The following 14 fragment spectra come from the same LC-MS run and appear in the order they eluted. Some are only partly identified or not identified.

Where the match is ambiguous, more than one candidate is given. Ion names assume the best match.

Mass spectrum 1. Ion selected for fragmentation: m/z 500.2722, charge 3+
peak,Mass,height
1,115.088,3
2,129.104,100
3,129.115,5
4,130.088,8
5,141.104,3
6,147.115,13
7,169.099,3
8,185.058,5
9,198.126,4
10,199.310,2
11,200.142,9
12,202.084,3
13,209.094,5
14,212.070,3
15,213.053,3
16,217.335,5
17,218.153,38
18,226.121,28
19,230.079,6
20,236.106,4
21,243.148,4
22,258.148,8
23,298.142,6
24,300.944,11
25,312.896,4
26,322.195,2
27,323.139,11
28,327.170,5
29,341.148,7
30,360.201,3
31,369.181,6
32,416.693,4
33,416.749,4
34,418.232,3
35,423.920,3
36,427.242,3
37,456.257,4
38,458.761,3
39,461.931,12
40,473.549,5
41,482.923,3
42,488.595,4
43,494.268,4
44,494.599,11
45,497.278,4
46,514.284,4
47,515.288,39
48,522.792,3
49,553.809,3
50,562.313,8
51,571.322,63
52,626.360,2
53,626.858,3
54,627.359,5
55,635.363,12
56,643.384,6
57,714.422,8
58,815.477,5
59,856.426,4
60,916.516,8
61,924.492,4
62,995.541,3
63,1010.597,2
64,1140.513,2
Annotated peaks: 129.104 is y1-H2O, 571.322 is y11²⁺, 515.288 is y5, 218.153 is y2, 226.121 is PQ internal, 147.115 is y1, 635.363 is y12²⁺, 461.931 is y13³⁺, 494.599 is prec-NH3³⁺, 200.142 is y2-H2O, 562.313 is y11-H2O²⁺, 258.148 is y5²⁺, 916.516 is y9, 130.088 is y1-NH3, 714.422 is y7, 341.148 is b3-NH3, 298.142 is PAE internal, 369.181 is PAEA internal, 230.079 is b2, 643.384 is y6, 815.477 is y8, 327.170 is PQT internal, 497.278 is y5-H2O, 198.126 is PQ-CO internal, 856.426 is b8, 494.268 is prec-H2O³⁺, 514.284 is y10-NH3²⁺, 243.148 is NK internal, 169.099 is PA internal, 212.070 is b2-H2O, 458.761 is y9²⁺, 141.104 is PA-CO internal, 522.792 is y10²⁺, 626.858 is y12-NH3²⁺, 202.084 is a2, 418.232 is y4, 213.053 is b2-NH3, 322.195 is y6²⁺, 626.360 is y6-NH3
Putative peptide: DNKPQTTAKPAEAK
Match confidence: 99%
Also possible: none close

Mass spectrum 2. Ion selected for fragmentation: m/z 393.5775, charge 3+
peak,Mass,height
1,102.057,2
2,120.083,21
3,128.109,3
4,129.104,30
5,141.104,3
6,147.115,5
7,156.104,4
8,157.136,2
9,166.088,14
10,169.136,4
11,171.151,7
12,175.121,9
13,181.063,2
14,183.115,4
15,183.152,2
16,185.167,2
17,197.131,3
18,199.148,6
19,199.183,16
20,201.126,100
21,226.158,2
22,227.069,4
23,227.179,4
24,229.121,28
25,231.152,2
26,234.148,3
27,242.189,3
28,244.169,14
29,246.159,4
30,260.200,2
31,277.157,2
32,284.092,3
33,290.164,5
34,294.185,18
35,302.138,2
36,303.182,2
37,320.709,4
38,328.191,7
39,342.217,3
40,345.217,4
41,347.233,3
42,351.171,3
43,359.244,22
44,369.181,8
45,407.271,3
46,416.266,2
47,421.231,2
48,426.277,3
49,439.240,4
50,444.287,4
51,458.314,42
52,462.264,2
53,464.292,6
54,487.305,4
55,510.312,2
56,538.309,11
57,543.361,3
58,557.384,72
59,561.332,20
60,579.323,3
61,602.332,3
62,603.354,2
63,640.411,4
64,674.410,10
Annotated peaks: 129.104 is y1-H2O, 120.083 is imm. F, 244.169 is y2, 538.309 is b4, 328.191 is y3-NH3, 147.115 is y1, 444.287 is y4, 320.709 is y6²⁺, 439.240 is b3, 345.217 is y3, 640.411 is y6, 426.277 is y4-H2O, 543.361 is y5, 510.312 is a4, 421.231 is b3-H2O, 226.158 is y2-H2O
Putative peptide: KYFVPVVTPK via the M+1 peak
Match confidence: 90%
Also possible: none close

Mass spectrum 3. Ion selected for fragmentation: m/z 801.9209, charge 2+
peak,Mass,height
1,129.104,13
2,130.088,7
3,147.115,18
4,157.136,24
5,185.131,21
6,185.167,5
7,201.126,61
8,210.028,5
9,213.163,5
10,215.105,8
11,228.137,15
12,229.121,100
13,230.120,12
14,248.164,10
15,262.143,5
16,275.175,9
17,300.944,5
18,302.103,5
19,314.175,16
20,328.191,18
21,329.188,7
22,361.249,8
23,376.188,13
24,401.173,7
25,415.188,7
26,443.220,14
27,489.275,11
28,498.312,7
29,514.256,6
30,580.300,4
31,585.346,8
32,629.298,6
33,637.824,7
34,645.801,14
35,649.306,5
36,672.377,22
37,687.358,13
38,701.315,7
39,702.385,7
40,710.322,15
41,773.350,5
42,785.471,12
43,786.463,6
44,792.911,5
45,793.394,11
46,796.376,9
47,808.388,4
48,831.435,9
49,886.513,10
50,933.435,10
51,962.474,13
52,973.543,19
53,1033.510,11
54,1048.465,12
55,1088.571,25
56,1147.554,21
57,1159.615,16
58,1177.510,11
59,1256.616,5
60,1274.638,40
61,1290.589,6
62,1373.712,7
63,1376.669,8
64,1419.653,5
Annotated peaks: 229.121 is b2, 201.126 is a2, 1274.638 is y12, 1088.571 is y10, 672.377 is y6, 973.543 is y9, 328.191 is b3, 147.115 is y1, 1159.615 is y11, 443.220 is b4, 129.104 is y1-H2O, 687.358 is y13²⁺, 785.471 is y7, 248.164 is y2, 886.513 is y8, 361.249 is y3, 585.346 is y5, 215.105 is VD internal, 401.173 is VDAD internal, 130.088 is y1-NH3, 498.312 is y4, 637.824 is y12²⁺, 1373.712 is y13, 514.256 is b5, 302.103 is DAD internal, 1256.616 is y12-H2O, 185.167 is LV-CO internal, 213.163 is LV internal
Putative peptide: DLVDADSTISSHLTK via the M+1 peak
Match confidence: 99%
Also possible: none close

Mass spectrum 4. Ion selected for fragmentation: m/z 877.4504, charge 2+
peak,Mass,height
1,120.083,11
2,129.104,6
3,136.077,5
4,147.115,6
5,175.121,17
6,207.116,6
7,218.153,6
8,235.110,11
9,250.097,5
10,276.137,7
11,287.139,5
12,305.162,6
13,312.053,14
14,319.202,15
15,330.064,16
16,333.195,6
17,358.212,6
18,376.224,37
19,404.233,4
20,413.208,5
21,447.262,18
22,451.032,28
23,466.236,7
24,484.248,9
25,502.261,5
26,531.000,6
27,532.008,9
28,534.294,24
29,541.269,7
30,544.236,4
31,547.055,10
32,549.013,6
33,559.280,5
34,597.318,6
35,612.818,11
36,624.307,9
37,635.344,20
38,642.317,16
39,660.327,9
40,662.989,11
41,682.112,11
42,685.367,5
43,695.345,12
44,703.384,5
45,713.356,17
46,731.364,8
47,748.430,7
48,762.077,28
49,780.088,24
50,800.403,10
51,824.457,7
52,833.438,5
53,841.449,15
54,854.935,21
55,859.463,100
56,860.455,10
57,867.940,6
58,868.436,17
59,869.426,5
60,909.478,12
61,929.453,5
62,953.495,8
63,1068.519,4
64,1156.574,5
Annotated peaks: 868.436 is prec-NH3²⁺, 175.121 is y1, 120.083 is imm. F, 612.818 is y9²⁺, 800.403 is b7, 953.495 is y7, 824.457 is y6, 305.162 is y2-NH3, 597.318 is y4, 867.940 is prec-H2O²⁺, 929.453 is b8, 1156.574 is b10, 287.139 is b3, 685.367 is b6, 1068.519 is y8
Putative peptide: TANLERDEQVFQFR via the M+1 peak
Match confidence: 95%
Also possible: none close

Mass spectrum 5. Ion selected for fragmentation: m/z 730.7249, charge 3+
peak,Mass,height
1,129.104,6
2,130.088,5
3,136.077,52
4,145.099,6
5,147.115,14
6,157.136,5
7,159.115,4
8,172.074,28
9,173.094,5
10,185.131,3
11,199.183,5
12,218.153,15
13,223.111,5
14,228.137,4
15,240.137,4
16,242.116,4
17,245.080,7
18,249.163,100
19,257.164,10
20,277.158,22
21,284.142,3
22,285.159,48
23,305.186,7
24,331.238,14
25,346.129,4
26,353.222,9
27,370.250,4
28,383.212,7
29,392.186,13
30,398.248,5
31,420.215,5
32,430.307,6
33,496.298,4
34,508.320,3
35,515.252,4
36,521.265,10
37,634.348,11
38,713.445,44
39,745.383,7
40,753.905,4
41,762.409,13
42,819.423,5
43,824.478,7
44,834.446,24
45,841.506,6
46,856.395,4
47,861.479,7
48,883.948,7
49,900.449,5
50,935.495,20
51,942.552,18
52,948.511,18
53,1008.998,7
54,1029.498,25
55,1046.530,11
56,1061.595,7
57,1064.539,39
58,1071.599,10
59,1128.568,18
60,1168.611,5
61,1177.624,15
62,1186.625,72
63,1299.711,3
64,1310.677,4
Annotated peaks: 1029.498 is b9, 1128.568 is b10, 948.511 is y9, 147.115 is y1, 762.409 is y7, 634.348 is y6, 521.265 is y5, 861.479 is y8, 1061.595 is y10, 305.186 is y3, 745.383 is y7-NH3, 129.104 is y1-H2O, 157.136 is a2, 900.449 is b8, 130.088 is y1-NH3, 420.215 is y4, 515.252 is b9²⁺, 1310.677 is b12-H2O, 185.131 is b2
Putative peptide: ALTLRDDDEVLSVQITDGTK via the M+1 peak
Match confidence: 99%
Also possible: none close

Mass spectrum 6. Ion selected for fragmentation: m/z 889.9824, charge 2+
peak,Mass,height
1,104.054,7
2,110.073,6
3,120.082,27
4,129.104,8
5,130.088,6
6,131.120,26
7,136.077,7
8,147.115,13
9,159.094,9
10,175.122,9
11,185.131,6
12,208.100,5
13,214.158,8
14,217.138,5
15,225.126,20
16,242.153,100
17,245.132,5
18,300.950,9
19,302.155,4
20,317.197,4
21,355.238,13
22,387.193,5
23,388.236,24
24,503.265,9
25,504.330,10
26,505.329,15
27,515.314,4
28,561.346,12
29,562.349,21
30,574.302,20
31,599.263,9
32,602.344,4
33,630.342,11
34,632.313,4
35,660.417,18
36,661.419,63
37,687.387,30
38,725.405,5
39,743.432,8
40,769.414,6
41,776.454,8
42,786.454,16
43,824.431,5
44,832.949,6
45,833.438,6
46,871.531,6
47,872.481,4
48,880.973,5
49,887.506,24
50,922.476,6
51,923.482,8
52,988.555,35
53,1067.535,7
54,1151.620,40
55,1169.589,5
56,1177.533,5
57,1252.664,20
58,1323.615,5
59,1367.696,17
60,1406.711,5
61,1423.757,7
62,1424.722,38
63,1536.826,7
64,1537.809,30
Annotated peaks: 242.153 is b2, 1151.620 is y11, 1424.722 is y14, 988.555 is y10, 1537.809 is y15, 687.387 is y7, 388.236 is y4, 887.506 is y9, 574.302 is y6, 225.126 is b2-NH3, 1252.664 is y12, 1367.696 is y13, 786.454 is y8, 355.238 is b3, 503.265 is y5, 175.122 is y1, 214.158 is a2, 136.077 is imm. Y, 833.438 is y16²⁺, 185.131 is LA internal, 880.973 is prec-H2O²⁺, 387.193 is LGN(+0.98)T internal, 824.431 is y16-H2O²⁺, 1406.711 is y14-H2O, 317.197 is y3
Putative peptide: LQLGN(+0.98)TYTTVLADAAAR
Match confidence: 99%
Also possible: none close

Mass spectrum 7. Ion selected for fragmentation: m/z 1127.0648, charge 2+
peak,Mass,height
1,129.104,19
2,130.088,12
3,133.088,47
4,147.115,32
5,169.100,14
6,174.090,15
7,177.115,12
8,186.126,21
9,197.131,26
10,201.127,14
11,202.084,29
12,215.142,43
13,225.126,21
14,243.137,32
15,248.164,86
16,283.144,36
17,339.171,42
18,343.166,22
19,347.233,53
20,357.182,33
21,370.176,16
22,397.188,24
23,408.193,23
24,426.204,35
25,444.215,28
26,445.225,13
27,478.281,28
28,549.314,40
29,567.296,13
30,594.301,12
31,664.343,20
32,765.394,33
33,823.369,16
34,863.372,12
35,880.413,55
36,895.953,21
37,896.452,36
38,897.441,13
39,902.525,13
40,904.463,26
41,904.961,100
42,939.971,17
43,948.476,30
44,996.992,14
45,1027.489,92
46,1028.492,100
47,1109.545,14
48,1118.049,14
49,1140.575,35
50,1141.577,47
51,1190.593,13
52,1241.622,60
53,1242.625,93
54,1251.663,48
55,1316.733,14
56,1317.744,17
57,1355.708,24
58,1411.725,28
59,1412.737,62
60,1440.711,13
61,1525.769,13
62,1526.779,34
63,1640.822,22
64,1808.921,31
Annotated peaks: 904.961 is y17²⁺, 1028.492 is y9 isotope, 1242.625 is y11 isotope, 1027.489 is y9, 248.164 is y2, 1412.737 is y13 isotope, 1241.622 is y11, 880.413 is y8, 347.233 is y3, 1141.577 is y10 isotope, 215.142 is a2, 339.171 is b3-H2O, 549.314 is y5, 896.452 is y17-H2O²⁺ isotope, 283.144 is PAN internal, 426.204 is b4-H2O, 1140.575 is y10, 357.182 is b3, 765.394 is y7, 243.137 is b2, 147.115 is y1, 948.476 is y18²⁺, 202.084 is NS internal, 1411.725 is y13, 444.215 is b4, 225.126 is b2-H2O, 895.953 is y17-H2O²⁺, 664.343 is y6, 129.104 is y1-H2O, 370.176 is NSPA internal, 823.369 is b8-H2O, 174.090 is NS-CO internal, 201.127 is VT internal, 1118.049 is prec-NH3²⁺, 169.100 is PA internal, 594.301 is b6-H2O, 130.088 is y1-NH3
Putative peptide: EINSPANN(+0.98)GLTIFDTDAMVTK via the M+1 peak
Match confidence: 65%
Also possible: EINSPAN(+0.98)NGLTIFDTDAMVTK via the M+1 peak 15%; EINSPANNGLTIFDTDAMVTK via the M+2 peak 10%
The 1 Da shift has two readings: isotope or deamidation.

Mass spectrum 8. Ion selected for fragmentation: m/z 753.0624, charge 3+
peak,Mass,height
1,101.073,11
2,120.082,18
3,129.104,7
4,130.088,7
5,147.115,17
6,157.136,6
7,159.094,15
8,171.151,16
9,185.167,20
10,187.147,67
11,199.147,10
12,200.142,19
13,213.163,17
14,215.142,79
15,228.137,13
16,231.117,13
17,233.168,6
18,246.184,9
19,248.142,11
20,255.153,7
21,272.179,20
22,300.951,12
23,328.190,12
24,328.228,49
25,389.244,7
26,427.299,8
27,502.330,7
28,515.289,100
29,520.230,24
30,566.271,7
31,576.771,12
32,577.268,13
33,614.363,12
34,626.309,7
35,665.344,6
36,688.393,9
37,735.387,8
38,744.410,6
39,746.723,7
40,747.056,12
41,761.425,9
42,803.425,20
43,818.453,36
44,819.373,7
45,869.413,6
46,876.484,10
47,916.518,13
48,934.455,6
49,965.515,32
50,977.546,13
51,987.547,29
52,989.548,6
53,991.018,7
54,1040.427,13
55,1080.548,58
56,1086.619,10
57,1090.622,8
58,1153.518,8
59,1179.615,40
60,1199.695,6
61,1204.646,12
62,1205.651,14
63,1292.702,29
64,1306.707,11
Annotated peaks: 987.547 is y9, 520.230 is b8-H2O²⁺, 803.425 is y7, 120.082 is imm. F, 147.115 is y1, 159.094 is imm. W, 577.268 is b9-NH3²⁺, 916.518 is y8, 1040.427 is b8-NH3, 576.771 is b9-H2O²⁺, 747.056 is prec-H2O³⁺ isotope, 248.142 is a2, 101.073 is a1, 1086.619 is y10, 688.393 is y6, 1153.518 is b9-NH3, 130.088 is y1-NH3, 389.244 is y3, 746.723 is prec-H2O³⁺, 991.018 is y17²⁺, 502.330 is y4, 129.104 is y1-H2O, 626.309 is b10-H2O²⁺, 869.413 is b15-NH3²⁺, 1199.695 is y11, 934.455 is b16²⁺
Putative peptide: QFSDWQHQLVAIDADILEK via the M+1 peak
Match confidence: 80%
Also possible: QFSDWQHQLVALDADILEK via the M+1 peak 15%
These differ only by I and L, which have the same mass.

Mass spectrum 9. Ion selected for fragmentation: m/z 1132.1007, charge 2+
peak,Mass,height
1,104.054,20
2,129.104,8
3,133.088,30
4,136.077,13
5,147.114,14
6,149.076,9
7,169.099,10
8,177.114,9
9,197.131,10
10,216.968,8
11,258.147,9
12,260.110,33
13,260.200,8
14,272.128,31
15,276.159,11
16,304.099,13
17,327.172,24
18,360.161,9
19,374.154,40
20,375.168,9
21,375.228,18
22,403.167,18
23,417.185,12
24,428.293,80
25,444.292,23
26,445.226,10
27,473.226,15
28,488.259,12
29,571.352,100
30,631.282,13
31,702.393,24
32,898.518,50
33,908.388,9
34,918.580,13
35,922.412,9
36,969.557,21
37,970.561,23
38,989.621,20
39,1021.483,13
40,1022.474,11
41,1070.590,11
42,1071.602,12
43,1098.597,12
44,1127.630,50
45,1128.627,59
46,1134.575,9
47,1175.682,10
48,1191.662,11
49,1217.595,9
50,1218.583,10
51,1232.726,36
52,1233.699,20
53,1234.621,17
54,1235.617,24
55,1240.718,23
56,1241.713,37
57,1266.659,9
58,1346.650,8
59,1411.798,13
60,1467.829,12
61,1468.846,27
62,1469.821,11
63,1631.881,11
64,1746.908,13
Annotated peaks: 571.352 is y5, 1128.627 is y11 isotope, 1127.630 is y11, 898.518 is y8, 1241.713 is y12 isotope, 272.128 is b3, 702.393 is y6, 327.172 is GTAP internal, 1240.718 is y12, 970.561 is y9 isotope, 969.557 is y9, 104.054 is imm. M, 375.228 is y3, 403.167 is b4, 147.114 is y1, 1021.483 is b10, 136.077 is imm. Y, 631.282 is b6, 304.099 is GDM internal, 1071.602 is y10 isotope, 1467.829 is y15, 417.185 is GDMI internal, 1070.590 is y10, 276.159 is y2, 908.388 is b9, 1134.575 is b11, 360.161 is DMI internal, 258.147 is y2-H2O, 129.104 is a2
Putative peptide: VGDMIDYGGLLGTAPVMPVVEK via the M+2 peak
Match confidence: 99%
Also possible: none close

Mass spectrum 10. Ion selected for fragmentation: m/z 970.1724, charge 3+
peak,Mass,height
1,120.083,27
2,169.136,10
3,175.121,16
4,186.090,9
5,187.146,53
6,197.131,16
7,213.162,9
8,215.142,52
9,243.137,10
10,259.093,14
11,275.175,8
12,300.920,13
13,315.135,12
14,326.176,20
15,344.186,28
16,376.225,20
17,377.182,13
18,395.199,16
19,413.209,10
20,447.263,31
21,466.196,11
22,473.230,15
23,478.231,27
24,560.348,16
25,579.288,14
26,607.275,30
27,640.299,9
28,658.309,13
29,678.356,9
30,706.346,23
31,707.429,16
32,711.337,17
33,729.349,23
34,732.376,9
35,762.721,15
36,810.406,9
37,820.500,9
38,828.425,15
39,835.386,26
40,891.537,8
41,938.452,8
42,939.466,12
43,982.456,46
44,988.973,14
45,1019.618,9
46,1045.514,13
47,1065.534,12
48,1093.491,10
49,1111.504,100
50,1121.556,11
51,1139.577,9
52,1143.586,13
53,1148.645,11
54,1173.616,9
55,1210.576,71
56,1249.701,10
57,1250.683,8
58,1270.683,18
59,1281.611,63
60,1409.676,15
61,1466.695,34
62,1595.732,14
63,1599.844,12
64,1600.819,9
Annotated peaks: 447.263 is y4, 120.083 is imm. F, 376.225 is y3, 707.429 is y6, 560.348 is y5, 579.288 is b6-NH3, 939.466 is b9, 466.196 is b5-NH3, 1148.645 is y10, 1121.556 is b11-H2O, 1249.701 is y11, 678.356 is b7-NH3, 820.500 is y7, 810.406 is b8, 1139.577 is b11, 275.175 is y2, 891.537 is y8
Putative peptide: QPAEGLVDESLFENQTEQALFIATQK via the M+2 peak
Match confidence: 85%
Also possible: something else 15%

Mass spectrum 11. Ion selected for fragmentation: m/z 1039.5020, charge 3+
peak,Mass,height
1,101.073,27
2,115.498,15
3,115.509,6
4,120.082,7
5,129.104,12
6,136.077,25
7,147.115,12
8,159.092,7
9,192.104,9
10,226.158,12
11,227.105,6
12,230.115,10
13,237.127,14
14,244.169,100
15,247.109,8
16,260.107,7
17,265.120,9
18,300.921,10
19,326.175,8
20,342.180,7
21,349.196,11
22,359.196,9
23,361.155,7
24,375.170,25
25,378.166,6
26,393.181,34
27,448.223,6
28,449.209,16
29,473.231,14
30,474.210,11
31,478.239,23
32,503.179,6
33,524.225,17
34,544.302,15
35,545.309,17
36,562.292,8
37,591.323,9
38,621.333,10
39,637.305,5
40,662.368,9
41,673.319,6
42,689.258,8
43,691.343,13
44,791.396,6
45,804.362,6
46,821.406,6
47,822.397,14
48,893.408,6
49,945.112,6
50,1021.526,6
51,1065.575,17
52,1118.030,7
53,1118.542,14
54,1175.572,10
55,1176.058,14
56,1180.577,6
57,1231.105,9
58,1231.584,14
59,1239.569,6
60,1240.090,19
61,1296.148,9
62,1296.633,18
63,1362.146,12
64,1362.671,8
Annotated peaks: 244.169 is y2, 393.181 is b3, 101.073 is imm. Q, 375.170 is b3-H2O, 136.077 is imm. Y, 1065.575 is y9, 524.225 is b4, 237.127 is a2, 822.397 is y14-NH3²⁺, 226.158 is y2-H2O, 129.104 is y1-H2O, 147.115 is y1, 621.333 is y5, 230.115 is TQ internal, 1175.572 is y20²⁺, 1296.148 is y22²⁺, 265.120 is b2, 359.196 is y3, 247.109 is b2-H2O, 1118.030 is y19²⁺, 120.082 is imm. F, 361.155 is TQM internal, 260.107 is QM internal, 1239.569 is y21²⁺, 1180.577 is y10, 637.305 is b5
Putative peptide: YTQMIQDAFDQLDHEVDPTFVYVDPK via the M+2 peak
Match confidence: 40%
Also possible: YTQMIQDAFDQ(+0.98)LDHEVDPTFVYVDPK via the M+1 peak 40%; YTQMIQ(+0.98)DAFDQLDHEVDPTFVYVDPK via the M+1 peak 10%
The 1 Da shift has two readings: isotope or deamidation.

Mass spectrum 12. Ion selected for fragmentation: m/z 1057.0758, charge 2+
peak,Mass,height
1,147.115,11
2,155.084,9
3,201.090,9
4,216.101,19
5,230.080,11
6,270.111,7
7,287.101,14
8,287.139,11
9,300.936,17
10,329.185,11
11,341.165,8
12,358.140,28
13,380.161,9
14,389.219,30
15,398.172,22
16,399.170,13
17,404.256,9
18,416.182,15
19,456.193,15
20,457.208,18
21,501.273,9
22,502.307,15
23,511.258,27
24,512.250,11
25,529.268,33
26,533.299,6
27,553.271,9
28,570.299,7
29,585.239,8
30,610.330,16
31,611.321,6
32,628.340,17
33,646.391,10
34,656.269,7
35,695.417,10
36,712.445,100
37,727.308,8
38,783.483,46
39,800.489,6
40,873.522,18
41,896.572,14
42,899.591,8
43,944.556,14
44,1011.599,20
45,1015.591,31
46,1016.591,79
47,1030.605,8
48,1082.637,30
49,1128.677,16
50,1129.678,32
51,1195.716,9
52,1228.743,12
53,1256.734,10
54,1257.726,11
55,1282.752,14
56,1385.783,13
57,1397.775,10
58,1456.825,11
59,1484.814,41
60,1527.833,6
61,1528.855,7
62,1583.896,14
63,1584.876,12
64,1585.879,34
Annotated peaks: 712.445 is y6, 783.483 is y7, 1484.814 is y14, 529.268 is b5, 1082.637 is y10, 389.219 is y3, 511.258 is b5-H2O, 398.172 is b4-H2O, 1011.599 is y9, 216.101 is SQ internal, 628.340 is b6, 610.330 is b6-H2O, 416.182 is b4, 502.307 is y4, 1583.896 is y15, 896.572 is y8, 1282.752 is y12, 147.115 is y1, 329.185 is SQL internal, 287.139 is ASQ internal, 1397.775 is y13, 695.417 is y6-NH3, 1195.716 is y11, 201.090 is b2, 501.273 is a5, 270.111 is b3-H2O
Putative peptide: EASQLVSDSLADIAPLLNQK via the M+1 peak
Match confidence: 99%
Also possible: none close

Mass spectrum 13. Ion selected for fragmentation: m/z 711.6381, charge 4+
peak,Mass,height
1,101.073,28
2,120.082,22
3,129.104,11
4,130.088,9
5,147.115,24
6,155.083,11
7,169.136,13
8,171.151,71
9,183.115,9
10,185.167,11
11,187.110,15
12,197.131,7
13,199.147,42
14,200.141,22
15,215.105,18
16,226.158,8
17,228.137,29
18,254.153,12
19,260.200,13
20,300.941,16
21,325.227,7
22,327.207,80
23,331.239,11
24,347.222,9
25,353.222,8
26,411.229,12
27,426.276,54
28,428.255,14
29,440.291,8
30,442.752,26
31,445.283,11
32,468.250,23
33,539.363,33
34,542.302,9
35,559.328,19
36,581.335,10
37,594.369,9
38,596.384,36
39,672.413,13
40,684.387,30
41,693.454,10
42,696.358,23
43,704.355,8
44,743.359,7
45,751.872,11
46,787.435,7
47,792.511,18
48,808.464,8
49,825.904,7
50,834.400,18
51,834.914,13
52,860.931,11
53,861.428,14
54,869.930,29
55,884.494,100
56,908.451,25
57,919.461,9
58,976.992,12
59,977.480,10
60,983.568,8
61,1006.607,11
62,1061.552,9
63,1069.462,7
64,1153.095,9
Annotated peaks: 884.494 is y8, 327.207 is b3, 171.151 is a2, 426.276 is b4, 199.147 is b2, 596.384 is b6, 539.363 is b5, 228.137 is VQ internal, 869.930 is y16²⁺, 101.073 is imm. Q, 442.752 is y8²⁺, 147.115 is y1, 200.141 is VQ-CO internal, 120.082 is imm. F, 559.328 is y5, 792.511 is b8, 215.105 is VD internal, 187.110 is VD-CO internal, 428.255 is y4-NH3, 861.428 is y16-NH3²⁺, 260.200 is y2, 169.136 is PV-CO internal, 672.413 is y6, 411.229 is PVVD internal, 254.153 is GPV internal, 129.104 is y1-H2O, 331.239 is y3, 751.872 is y14-H2O²⁺, 1006.607 is b10, 860.931 is y16-H2O²⁺, 155.083 is GP internal, 445.283 is y4, 581.335 is PVVDVA internal, 542.302 is y5-NH3, 130.088 is y1-NH3, 1153.095 is y22²⁺, 919.461 is y17²⁺, 983.568 is y9, 440.291 is VQVI internal, 353.222 is GPVV internal, 197.131 is PV internal, 787.435 is y7, 825.904 is y15-NH3²⁺
Putative peptide: VVQVIGPVVDVAFEAGQQVPDINNALK + an aluminium ion in place of three protons (+23.958 Da) (site open)
Match confidence: 90%
Also possible: none close

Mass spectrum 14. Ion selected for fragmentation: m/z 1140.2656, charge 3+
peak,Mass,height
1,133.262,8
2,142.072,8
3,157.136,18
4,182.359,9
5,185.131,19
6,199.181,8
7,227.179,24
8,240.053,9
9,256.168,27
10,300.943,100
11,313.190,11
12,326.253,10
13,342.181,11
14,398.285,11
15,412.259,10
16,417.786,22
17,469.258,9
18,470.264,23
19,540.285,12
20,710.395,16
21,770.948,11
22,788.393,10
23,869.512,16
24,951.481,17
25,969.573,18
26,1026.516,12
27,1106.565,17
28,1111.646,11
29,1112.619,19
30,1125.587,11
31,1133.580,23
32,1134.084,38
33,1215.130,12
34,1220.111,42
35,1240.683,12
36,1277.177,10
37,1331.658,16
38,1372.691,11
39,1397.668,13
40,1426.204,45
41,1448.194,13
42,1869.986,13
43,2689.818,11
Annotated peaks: 1134.084 is y22²⁺ isotope, 256.168 is b3, 1133.580 is y22²⁺, 1112.619 is y12, 185.131 is b2, 157.136 is a2, 710.395 is y8, 1869.986 is y18, 1240.683 is y13, 540.285 is y6, 1215.130 is y23²⁺, 469.258 is y5
Putative peptide: ALALGVTMMTYPEAVQEQIMQTTSIAVAGAHGK via the M+1 peak
Match confidence: 85%
Also possible: something else 15%

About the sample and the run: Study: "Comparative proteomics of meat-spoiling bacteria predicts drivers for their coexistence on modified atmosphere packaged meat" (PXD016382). Experimental condition: material: bacterial cells; medium: meat simulation medium; time: exponential growth phase. The digestion used trypsin. Which instrument and fragmentation? Q Exactive HF-X and HCD.